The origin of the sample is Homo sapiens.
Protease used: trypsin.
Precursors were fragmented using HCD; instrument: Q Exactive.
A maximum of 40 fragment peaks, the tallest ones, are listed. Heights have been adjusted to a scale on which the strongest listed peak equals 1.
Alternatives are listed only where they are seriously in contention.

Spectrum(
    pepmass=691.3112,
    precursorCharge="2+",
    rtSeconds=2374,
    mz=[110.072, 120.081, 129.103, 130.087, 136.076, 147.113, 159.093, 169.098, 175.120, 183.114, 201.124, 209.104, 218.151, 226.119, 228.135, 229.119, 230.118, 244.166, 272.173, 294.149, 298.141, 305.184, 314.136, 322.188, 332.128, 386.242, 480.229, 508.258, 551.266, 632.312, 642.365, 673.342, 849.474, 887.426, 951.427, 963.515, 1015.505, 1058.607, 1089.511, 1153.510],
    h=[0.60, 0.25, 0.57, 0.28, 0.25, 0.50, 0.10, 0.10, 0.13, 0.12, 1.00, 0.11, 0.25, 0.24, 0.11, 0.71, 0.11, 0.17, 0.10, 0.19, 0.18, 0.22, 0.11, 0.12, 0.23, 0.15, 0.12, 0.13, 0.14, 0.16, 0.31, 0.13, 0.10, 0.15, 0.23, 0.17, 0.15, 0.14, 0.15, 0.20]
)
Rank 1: VECVGDDIAWM(+15.99)K 0.95 or VECVGDDIAW(+15.99)MK 0.05
The peaks do not settle the modification site.
Molecular formula: C59H92N14O20S2; Error: +1.8 ppm; Bonds covered: 7 of 11; From protein: Phosphoenolpyruvate carboxykinase, cytosolic [GTP] (PCK1, P35558); Position in protein: 305-316; Protein's organism: Homo sapiens; Order not shown by the fragments: V1-E2, G5-I8
Peak labels for the leading candidate: 129.103 (y1-H2O) | 130.087 (y1-NH3) | 147.113 (y1) | 159.093 (imm(W)) | 201.124 (a2) | 229.119 (b2) | 294.149 (y2) | 332.128 (b3) | 480.229 (y3) | 551.266 (y4) | 887.426 (y8-CH4SO) | 951.427 (y8) | 1089.511 (y10-CH4SO) | 1153.510 (y10)